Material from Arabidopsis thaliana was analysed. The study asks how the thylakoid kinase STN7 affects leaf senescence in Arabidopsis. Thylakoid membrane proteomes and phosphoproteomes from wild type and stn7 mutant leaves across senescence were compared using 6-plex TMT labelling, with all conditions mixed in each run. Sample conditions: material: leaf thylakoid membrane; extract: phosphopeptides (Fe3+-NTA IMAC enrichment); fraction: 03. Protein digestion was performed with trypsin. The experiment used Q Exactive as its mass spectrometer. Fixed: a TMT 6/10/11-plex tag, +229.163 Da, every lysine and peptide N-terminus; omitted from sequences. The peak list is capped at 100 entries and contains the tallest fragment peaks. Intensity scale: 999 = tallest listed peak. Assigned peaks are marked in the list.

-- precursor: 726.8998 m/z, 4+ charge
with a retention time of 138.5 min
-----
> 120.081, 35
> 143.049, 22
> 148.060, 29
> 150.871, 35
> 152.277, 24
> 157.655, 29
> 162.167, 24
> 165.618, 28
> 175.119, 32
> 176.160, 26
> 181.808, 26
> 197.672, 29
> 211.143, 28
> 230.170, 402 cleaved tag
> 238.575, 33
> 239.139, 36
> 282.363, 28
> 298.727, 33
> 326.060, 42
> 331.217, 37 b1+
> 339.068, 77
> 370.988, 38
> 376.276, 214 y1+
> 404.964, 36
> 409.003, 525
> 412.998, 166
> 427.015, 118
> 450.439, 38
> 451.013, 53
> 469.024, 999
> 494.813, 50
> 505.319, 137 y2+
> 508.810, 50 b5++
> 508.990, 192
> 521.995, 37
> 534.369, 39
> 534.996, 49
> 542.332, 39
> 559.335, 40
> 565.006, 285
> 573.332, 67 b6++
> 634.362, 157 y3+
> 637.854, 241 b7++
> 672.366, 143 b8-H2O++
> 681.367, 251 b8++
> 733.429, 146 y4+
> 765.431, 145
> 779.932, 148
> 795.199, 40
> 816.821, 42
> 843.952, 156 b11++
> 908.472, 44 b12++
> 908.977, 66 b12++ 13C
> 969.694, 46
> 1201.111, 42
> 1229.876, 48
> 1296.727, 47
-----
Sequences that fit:
* TEQAKEESPVEEAVSVVEEK	99%
PTMs: only the fixed ones
Molecular formula: C117[13C]12H213N26[15N]3O45
Calculated monoisotopic mass: 2903.5584 Da
Bonds covered: 11 of 19
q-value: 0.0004
Order not shown by the fragments: E2-K5, P9-E11, A13-V16